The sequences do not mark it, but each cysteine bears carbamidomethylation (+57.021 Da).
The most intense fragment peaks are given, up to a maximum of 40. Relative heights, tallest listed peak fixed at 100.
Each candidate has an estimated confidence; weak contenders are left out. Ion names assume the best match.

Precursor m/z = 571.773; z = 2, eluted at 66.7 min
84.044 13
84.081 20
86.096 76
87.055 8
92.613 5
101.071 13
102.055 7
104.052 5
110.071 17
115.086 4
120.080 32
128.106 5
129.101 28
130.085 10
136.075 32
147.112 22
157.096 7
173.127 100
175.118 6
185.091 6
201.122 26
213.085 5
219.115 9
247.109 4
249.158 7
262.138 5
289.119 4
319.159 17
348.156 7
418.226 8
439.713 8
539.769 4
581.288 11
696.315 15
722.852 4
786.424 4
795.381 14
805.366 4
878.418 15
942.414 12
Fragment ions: 147.112 (y1+), 262.138 (y2+), 319.159 (y3+), 418.226 (y4+), 581.288 (y5+), 696.315 (y6+), 795.381 (y7+), 942.414 (y8+), 201.122 (b2+), 348.156 (b3+), 129.101 (y1-H2O+), 130.085 (y1-NH3+), 878.418 (y8-CH4SO+), 173.127 (a2+), 539.769 (p-CH4SO++), 157.096 (int(VG)), 219.115 (int(M[+15.9949]V-CO)), 247.109 (int(M[+15.9949]V)), 84.081 (imm(K-NH3)), 86.096 (imm(L/I)), 104.052 (imm(M)), 136.075 (imm(Y))
Candidate sequences: {"SIM[+15.9949]VDYVGDK": 0.99}
Matched intensity: 75%
Precursor neutral mass: 1141.531 Da
Order taken from the database: S1-I2

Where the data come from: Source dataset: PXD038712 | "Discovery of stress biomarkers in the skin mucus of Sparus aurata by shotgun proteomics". The sample was prepared from Sparus aurata. The sample: material: skin mucus; treatment: repeated net-handling. The proteins were cleaved with trypsin. Acquired on Q Exactive.